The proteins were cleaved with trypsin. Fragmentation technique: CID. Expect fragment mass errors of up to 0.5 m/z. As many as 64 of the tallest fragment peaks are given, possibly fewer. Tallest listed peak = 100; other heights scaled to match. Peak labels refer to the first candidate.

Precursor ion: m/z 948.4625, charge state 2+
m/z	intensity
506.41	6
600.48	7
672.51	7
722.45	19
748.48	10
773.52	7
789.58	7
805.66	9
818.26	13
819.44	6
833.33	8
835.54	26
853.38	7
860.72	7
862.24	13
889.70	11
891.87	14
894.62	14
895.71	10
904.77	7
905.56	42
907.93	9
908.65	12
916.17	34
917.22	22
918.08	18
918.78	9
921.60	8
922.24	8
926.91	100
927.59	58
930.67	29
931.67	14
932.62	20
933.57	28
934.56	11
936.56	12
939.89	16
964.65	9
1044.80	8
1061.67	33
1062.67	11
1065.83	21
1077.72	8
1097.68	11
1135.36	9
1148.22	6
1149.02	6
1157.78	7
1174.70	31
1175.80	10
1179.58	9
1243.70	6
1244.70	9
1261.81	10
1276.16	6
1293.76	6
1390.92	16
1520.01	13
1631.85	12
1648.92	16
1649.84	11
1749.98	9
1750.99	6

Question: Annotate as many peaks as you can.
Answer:
y4 506.41
y6 +SE 722.45
y7 +L 835.54
y8 +E 964.65
y9 +L 1077.72
y14++ 818.26
y15++ +F 891.87
b6 748.48
b8 +AL 932.62
b9 +E 1061.67
b10 +L 1174.70
b11 +S 1261.81
b12 +E 1390.92
b14 +EE 1648.92
b15 +T 1749.98
y13-H2O++ 773.52
b10-NH3 1157.78
b11-H2O 1243.70
b11-NH3 1244.70
b14-NH3 1631.85
precursor-H2O++ 939.89
b9 isotope 1062.67
b10 isotope 1175.80
b14 isotope 1649.84
b15 isotope 1750.99

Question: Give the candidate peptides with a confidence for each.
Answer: (carb)-AFAMQRALELSEEETK, 85%